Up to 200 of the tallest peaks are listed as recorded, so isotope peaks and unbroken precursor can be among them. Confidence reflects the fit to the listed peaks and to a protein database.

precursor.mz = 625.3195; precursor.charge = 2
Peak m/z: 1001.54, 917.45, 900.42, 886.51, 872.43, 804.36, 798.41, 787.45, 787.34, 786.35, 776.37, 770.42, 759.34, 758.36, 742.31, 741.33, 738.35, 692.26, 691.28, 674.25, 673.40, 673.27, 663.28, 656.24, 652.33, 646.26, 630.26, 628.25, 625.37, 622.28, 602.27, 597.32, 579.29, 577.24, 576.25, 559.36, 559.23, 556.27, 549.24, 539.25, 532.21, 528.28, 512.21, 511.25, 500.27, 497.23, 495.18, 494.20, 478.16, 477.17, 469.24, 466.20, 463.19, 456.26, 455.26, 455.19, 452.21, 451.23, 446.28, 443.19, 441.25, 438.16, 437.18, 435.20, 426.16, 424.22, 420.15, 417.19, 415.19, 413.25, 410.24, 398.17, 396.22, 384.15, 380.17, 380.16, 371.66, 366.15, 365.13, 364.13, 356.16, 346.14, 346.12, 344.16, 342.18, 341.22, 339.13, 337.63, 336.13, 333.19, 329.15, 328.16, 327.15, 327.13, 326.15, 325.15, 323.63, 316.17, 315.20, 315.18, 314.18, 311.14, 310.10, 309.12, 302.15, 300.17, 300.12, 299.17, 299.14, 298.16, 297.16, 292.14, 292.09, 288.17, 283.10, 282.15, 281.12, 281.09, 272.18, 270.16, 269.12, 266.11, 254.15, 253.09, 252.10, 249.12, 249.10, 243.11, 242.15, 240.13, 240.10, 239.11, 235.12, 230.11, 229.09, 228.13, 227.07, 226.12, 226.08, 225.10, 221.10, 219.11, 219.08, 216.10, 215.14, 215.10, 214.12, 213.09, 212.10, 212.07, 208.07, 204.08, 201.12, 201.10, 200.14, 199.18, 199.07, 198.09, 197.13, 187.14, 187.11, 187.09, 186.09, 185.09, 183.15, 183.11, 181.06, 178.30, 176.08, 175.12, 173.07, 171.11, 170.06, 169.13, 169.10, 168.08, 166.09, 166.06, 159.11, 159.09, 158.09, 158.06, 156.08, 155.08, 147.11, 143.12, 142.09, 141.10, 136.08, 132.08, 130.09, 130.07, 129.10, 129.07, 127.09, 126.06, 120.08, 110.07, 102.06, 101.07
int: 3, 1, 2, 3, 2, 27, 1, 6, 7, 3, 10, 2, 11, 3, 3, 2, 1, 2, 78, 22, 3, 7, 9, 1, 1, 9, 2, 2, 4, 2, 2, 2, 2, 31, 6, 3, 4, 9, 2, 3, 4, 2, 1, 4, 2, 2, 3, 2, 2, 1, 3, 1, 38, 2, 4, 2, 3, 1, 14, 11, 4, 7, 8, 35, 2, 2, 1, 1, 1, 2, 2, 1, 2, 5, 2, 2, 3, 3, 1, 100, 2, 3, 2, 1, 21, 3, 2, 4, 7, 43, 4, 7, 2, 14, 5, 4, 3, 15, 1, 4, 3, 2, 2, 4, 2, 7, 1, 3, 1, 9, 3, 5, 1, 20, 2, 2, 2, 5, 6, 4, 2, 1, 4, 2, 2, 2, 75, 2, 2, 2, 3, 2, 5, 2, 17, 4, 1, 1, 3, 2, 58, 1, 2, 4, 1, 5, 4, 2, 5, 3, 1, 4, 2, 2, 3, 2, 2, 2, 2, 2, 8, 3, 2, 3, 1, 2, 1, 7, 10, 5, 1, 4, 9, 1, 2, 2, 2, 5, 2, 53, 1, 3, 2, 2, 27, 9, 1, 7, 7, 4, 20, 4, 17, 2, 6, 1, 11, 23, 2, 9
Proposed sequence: [-17.0265]-QHDVNNILWK - confident
Molecular formula: C57H84N16O16
Calculated monoisotopic mass: 1248.6251 Da
Precursor error: -0.5 ppm
Intensity explained: 67%
Cleavages seen: 8 of 9
From protein: Tyrosinase copper-binding domain-containing protein (O3P69_015072, A0AAW0T4A0)
Location: 35-44
Matched peaks:
364.13: b3
691.28: b6
249.10: b2
221.10: a2
159.09: immonium W
333.19: y2
463.19: b4
435.20: a4
577.24: b5
804.36: b7
147.11: y1
110.07: immonium H
674.25: b6-NH3
342.18: int NNI
130.09: y1-NH3
229.09: int NN
129.10: y1-H2O
316.17: y2-NH3
446.28: y3
443.19: int DVNN
776.37: a7
101.07: immonium Q
663.28: a6
187.11: int DV-CO
673.27: b6-H2O
300.17: int LW
328.16: int VNN
336.13: a3
787.34: b7-NH3
787.45: y6
272.18: int LW-CO
215.10: int DV
329.15: int DVN
315.18: y2-H2O
337.63: b6-NH3²⁺
228.13: int NI
214.12: int VN
441.25: int VNNI
455.26: int NNIL
559.23: b5-H2O
1001.54: y8
200.14: int NI-CO
346.14: b6²⁺
786.35: b7-H2O
341.22: int NIL
559.36: y4
886.51: y7
673.40: y5
253.09: int HD
225.10: int HD-CO
549.24: a5
201.10: int NN-CO
413.25: int ILW
770.42: y6-NH3
346.12: b3-H2O
456.26: int NNIL+i
900.42: b8-NH3
917.45: b8
466.20: int HDVN
365.13: b3+i

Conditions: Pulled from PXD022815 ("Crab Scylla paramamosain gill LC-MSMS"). Sampled organism(s): Scylla paramamosain. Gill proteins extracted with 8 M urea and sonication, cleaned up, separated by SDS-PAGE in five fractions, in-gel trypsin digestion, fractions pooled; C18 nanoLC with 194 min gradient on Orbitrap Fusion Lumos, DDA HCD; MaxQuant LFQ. Cleaved with trypsin. Mass spectrometer: Orbitrap Fusion Lumos. Fragmentation method: HCD.